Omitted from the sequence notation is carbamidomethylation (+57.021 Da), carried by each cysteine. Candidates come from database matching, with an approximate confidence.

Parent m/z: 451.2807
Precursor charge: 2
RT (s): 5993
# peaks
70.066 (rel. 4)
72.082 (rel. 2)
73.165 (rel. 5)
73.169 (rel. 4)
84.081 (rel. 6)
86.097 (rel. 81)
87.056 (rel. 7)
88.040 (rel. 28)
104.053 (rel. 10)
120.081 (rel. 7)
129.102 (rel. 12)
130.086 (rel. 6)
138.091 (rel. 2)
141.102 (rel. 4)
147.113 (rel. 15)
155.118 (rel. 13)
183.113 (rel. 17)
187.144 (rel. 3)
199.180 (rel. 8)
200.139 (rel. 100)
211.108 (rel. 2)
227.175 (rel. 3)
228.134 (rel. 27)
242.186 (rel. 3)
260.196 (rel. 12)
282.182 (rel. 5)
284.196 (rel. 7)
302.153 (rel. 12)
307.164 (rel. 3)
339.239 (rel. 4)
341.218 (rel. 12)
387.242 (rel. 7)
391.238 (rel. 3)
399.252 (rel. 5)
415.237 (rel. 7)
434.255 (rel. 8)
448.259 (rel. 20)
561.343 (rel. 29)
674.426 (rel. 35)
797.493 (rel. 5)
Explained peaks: immonium K-NH3 = 84.081; immonium L/I = 86.097; a1 = 87.056; immonium M = 104.053; y1-H2O = 129.102; y1-NH3 = 130.086; y1 = 147.113; internal LL-CO = 199.180; a2 = 200.139; b2-NH3 = 211.108; internal LL = 227.175; b2 = 228.134; y2-H2O = 242.186; y2 = 260.196; internal LLG = 284.196; internal LGM = 302.153; b3 = 341.218; y3 = 391.238; internal LLGM = 415.237; y4 = 448.259; y5 = 561.343; y6 = 674.426
Possible peptides: {"NLLLGMLK": "99%"}
Modifications: none
Elemental formula: C41H76N10O10S
Calculated monoisotopic mass: 900.5467 Da
Cleavages seen: 6 of 7
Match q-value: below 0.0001
From protein: non-specific serine/threonine protein kinase (NEMVEDRAFT_v1g106290, A7S6E0)
Taxon: Nematostella vectensis
Neutral mass: 900.547 Da

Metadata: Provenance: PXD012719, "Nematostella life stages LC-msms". In terms of species, the sample is from Nematostella vectensis. Proteins were proteolysed with trypsin. Acquisition details: instrument Q Exactive, fragmentation HCD.